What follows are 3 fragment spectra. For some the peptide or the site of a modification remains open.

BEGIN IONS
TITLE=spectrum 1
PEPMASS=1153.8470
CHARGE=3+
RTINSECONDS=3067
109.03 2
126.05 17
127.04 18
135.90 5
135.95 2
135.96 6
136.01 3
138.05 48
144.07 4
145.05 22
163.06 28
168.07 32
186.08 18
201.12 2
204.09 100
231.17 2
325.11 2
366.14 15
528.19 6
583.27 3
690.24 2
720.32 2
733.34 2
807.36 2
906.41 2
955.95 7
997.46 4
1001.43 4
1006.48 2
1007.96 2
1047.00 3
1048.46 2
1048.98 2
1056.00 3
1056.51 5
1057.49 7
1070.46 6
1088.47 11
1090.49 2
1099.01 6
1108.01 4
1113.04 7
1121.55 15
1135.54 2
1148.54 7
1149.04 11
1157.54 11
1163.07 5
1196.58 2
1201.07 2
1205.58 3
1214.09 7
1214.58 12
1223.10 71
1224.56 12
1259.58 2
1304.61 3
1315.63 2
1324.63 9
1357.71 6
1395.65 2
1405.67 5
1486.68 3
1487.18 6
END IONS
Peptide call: TC[Carbamidomethyl]ALHHSGHSPPISSQN[Glycan:HexNAc2Hex5]VTVL picked at isotope +1 0.90
Protein: Thy-1 membrane glycoprotein (THY1, P04216); Position in protein: 103-123
Assignments:
231.17 → y2
583.27 → b5
720.32 → b6
807.36 → b7
1001.43 → b9
1088.47 → b10
1395.65 → b13
906.41 → b17 2+
955.95 → b18 2+
1006.48 → b19 2+
1056.00 → b20 2+
1070.46 → b10-H2O
997.46 → b19-H2O 2+
1047.00 → b20-H2O 2+
138.05 → ox HexNAc fragment
144.07 → ox HexNAc fragment
168.07 → ox HexNAc-2H2O
186.08 → ox HexNAc-H2O
204.09 → ox HexNAc
366.14 → ox HexHexNAc
528.19 → ox Hex2HexNAc
1121.55 → Y0 2+
1223.10 → Y1 2+
1324.63 → Y2 2+
1405.67 → Y3 2+
1486.68 → Y4 2+
201.12 → IS internal
1056.51 → b20 2+ M+1
1487.18 → Y4 2+ M+1

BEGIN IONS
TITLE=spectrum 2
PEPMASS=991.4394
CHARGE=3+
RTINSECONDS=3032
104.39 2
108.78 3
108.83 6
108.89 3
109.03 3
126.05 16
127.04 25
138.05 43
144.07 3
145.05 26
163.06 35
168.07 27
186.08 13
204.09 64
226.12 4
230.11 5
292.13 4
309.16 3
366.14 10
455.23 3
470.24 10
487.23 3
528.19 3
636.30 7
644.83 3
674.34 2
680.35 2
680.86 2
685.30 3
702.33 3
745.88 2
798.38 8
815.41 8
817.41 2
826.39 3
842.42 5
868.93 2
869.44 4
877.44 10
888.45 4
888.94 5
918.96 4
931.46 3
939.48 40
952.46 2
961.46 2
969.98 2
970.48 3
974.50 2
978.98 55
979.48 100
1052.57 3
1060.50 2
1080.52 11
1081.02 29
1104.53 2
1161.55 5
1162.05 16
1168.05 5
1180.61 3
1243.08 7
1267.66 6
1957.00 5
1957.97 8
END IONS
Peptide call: LC[Carbamidomethyl]N[Glycan:HexNAc2Hex5]VSGALPPAGRHAAY picked at isotope +2 0.90
Protein: Immunoglobulin superfamily member 8 (IGSF8, Q969P0); Position in protein: 325-341
Assignments:
309.16 → y5 2+
674.34 → y6
842.42 → y8
939.48 → y9
470.24 → y9 2+
1052.57 → y10
1180.61 → y12
1267.66 → y13
487.23 → b4
702.33 → b7
815.41 → b8
685.30 → b7-NH3
798.38 → b8-NH3
138.05 → ox HexNAc fragment
144.07 → ox HexNAc fragment
168.07 → ox HexNAc-2H2O
186.08 → ox HexNAc-H2O
204.09 → ox HexNAc
366.14 → ox HexHexNAc
528.19 → ox Hex2HexNAc
877.44 → Y0 2+
978.98 → Y1 2+
1080.52 → Y2 2+
1161.55 → Y3 2+
1957.00 → Y1
226.12 → PAG internal
979.48 → Y1 2+ M+1
1081.02 → Y2 2+ M+1
1162.05 → Y3 2+ M+1

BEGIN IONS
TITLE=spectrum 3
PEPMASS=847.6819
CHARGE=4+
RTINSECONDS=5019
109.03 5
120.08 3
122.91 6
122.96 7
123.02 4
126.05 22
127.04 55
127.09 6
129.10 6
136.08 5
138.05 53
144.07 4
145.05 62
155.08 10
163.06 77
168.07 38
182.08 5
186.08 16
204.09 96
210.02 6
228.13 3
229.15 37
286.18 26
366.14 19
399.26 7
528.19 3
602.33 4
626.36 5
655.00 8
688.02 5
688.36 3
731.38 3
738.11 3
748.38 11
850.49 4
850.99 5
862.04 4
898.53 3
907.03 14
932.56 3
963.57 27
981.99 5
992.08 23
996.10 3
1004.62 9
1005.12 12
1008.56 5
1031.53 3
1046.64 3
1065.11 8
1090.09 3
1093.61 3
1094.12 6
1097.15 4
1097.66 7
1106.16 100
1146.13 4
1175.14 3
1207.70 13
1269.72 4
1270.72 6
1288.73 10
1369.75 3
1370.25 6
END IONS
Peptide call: not identified

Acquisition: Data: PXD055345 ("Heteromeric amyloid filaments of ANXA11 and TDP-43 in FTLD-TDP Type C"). The sample comes from Homo sapiens. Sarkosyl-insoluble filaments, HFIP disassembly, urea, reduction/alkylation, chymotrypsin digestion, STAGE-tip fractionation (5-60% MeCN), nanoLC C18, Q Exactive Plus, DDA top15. Protease for the digest: chymotrypsin. Spectra were recorded on Q Exactive Plus using HCD fragmentation.